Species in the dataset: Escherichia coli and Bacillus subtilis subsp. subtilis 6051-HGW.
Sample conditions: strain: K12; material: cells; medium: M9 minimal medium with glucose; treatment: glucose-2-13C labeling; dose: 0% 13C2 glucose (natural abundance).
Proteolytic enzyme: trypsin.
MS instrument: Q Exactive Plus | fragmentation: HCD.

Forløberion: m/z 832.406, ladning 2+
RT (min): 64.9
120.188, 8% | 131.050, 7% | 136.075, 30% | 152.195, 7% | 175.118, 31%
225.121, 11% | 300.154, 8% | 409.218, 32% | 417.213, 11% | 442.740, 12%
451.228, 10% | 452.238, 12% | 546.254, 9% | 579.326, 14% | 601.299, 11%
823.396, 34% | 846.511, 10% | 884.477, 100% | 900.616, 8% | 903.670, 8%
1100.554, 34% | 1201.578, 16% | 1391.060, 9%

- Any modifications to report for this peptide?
  No.

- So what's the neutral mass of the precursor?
  A neutral mass of 1662.797 Da follows from (m/z − 1.00728) × 2.

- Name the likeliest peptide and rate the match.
  ELGYTSEPHAAVAYR
How sure: almost certain, 99%

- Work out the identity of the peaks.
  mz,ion
136.075,imm(Y)
175.118,y1
225.121,b2-H2O
300.154,b3
409.218,y3
442.740,y8(2+)
546.254,b5-H2O
579.326,y5
601.299,y11(2+)
823.396,parent-H2O(2+)
884.477,y8
1100.554,y10
1201.578,y11

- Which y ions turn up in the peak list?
  y1, y3, y5, y8, y10 and y11.

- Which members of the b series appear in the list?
  b3.

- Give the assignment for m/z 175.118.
  At m/z 175.118: y1, corresponding to the last residue (R), charge 1+.

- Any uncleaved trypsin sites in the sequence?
  Missed cleavages: none.